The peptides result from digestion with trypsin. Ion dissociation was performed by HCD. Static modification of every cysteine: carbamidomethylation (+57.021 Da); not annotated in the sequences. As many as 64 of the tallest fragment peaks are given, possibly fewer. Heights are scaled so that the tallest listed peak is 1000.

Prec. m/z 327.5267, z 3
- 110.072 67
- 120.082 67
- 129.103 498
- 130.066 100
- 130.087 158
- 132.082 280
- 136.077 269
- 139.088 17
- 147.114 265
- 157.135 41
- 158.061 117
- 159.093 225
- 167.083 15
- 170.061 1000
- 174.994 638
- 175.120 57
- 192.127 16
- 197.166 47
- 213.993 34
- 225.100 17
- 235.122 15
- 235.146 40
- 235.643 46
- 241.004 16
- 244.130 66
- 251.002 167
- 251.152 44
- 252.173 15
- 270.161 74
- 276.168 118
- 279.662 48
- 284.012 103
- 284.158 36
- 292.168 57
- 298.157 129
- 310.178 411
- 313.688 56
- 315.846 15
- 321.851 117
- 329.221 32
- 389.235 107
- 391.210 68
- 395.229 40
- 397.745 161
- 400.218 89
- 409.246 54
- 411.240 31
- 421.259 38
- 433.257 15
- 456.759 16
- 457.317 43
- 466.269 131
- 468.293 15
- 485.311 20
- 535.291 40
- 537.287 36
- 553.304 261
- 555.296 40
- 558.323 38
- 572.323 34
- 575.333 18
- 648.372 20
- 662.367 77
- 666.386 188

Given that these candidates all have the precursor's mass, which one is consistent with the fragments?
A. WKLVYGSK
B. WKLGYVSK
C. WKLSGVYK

C.

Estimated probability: 99%
What each peak is:
* 129.10 = y(1)-H2O
* 310.18 = y(2)
* 136.08 = Y immonium
* 147.11 = y(1)
* 553.30 = y(5)
* 159.09 = W immonium
* 666.39 = y(6)
* 397.75 = y(7) 2+
* 130.09 = y(1)-NH3
* 466.27 = y(4)
* 298.16 = b(2)-NH3
* 321.85 = precursor-NH3 3+
* 389.24 = y(7)-NH3 2+
* 244.13 = internal-SGV
* 292.17 = y(2)-H2O
* 409.25 = y(3)
* 555.30 = b(5)-NH3
* 535.29 = y(5)-H2O
* 572.32 = b(5)
* 329.22 = internal-KLS
* 411.24 = b(3)-NH3
* 648.37 = y(6)-H2O